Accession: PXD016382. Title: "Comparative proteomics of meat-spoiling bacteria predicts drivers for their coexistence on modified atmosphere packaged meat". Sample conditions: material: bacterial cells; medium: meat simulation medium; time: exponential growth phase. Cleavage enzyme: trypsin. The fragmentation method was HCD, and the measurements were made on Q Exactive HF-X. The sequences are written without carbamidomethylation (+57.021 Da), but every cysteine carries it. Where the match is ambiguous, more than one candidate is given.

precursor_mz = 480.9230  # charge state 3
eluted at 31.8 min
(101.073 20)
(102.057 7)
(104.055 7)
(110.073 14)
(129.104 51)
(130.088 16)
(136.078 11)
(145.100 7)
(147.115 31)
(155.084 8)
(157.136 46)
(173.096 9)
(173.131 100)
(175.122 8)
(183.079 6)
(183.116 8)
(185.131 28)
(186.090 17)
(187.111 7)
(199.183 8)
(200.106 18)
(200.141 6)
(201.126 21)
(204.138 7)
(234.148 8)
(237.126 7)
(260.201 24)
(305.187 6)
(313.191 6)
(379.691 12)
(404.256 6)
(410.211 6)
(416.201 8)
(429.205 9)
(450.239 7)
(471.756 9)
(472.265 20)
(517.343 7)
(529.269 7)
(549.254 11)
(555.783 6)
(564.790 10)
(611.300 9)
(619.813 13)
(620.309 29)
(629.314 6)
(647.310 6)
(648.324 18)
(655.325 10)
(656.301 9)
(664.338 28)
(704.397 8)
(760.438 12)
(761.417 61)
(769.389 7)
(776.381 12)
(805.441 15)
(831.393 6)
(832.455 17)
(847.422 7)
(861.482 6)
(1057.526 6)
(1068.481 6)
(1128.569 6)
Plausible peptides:
1. IAQAN[Deamidated]HTSVEELK: high, 99%
Modifications: deamidation on N5; Monoisotopic mass: 1439.7256 Da; Bonds covered: 9 of 12; Source protein: Endopeptidase p60 (CNY62_03815, A0A1D2L2U8); Species: Brochothrix thermosphacta
Marked peaks:
147.12,y1 +K
260.20,y2 +L
704.40,y6
805.44,y7 +T
471.76,y8²⁺ +H
1057.53,y9 +N[Deamidated]
529.27,y9²⁺
1128.57,y10 +A
564.79,y10²⁺
664.34,y12²⁺ +AQ
185.13,b2 +IA
313.19,b3 +Q
129.10,y1-H2O
130.09,y1-NH3
555.78,y10-H2O²⁺
619.81,y11-H2O²⁺
620.31,y11-NH3²⁺
157.14,a2
101.07,Q immonium
102.06,E immonium
110.07,H immonium